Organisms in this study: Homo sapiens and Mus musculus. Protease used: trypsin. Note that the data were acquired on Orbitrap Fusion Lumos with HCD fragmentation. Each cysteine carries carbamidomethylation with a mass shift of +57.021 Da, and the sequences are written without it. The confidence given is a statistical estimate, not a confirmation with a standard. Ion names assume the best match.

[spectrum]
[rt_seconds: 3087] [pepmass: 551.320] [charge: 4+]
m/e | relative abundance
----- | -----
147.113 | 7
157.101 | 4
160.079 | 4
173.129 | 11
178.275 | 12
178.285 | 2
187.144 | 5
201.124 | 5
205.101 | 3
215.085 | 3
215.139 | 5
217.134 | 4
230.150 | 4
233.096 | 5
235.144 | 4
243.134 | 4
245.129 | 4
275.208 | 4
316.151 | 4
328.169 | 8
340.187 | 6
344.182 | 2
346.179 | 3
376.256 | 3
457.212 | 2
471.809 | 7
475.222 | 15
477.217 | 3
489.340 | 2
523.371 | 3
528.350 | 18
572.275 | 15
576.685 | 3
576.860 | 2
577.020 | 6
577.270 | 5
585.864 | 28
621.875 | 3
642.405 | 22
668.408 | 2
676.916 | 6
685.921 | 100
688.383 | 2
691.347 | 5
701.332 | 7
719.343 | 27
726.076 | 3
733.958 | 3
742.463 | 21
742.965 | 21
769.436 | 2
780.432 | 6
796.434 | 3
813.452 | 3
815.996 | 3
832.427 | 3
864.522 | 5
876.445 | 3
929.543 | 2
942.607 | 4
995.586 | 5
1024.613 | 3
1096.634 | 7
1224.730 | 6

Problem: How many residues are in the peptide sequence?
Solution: The peptide has 19 residues.

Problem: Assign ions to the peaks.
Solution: 147.113 [y1+], 173.129 [int(IS-CO)], 187.144 [int(TI-CO)], 201.124 [int(IS)], 205.101 [a2+], 215.085 [b2-H2O+], 215.139 [int(TI)], 217.134 [int(PF-CO)], 230.150 [int(TK)], 233.096 [b2+], 243.134 [int(IE)], 245.129 [int(PF)], 275.208 [y2+], 316.151 [int(SLD)], 328.169 [b3-H2O+], 340.187 [int(IEP)], 344.182 [int(TIE)], 346.179 [b3+], 376.256 [y3+], 457.212 [b4-H2O+], 471.809 [y8++], 475.222 [b4+], 489.340 [y4+], 528.350 [y9++], 572.275 [b5+], 576.685 [y15+++], 576.860 [y10-H2O++], 577.020 [y15+++ isotope], 585.864 [y10++], 642.405 [y11++], 668.408 [int(PRSILT)], 676.916 [y12-H2O++], 685.921 [y12++], 691.347 [a6+], 701.332 [b6-H2O+], 719.343 [b6+], 733.958 [y13-NH3++], 742.463 [y13++], 742.965 [y13++ isotope], 815.996 [y14++], 832.427 [b7+], 864.522 [y15++], 942.607 [y8+]

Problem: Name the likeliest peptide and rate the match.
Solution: MTIEPFISLDLPRSILTKK - very strong, 99%